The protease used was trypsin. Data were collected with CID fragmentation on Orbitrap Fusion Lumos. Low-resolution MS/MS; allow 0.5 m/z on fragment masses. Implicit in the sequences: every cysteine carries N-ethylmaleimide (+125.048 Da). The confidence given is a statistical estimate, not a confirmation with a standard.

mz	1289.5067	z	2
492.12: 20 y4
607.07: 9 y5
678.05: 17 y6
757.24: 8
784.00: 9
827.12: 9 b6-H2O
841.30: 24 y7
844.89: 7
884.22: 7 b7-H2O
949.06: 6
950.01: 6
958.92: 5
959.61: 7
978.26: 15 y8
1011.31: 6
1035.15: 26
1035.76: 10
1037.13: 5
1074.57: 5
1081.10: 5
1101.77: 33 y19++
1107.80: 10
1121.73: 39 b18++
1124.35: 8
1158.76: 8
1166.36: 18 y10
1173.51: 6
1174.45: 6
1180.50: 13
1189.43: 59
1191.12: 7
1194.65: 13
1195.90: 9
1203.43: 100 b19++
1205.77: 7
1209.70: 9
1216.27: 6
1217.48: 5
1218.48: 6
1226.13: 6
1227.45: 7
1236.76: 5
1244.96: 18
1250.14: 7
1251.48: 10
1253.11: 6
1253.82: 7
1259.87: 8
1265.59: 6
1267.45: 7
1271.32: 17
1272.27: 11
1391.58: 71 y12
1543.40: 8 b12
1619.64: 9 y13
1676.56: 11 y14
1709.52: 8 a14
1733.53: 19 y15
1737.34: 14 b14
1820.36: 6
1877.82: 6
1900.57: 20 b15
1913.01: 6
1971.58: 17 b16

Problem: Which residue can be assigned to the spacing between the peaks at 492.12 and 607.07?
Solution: The observed gap, 114.95, agrees with the residue mass of aspartate (D), 115.03.

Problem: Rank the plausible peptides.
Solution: CFPCGSGGCPQMGHYADRYPG
Confidence: confident
Alternative assignments: n/a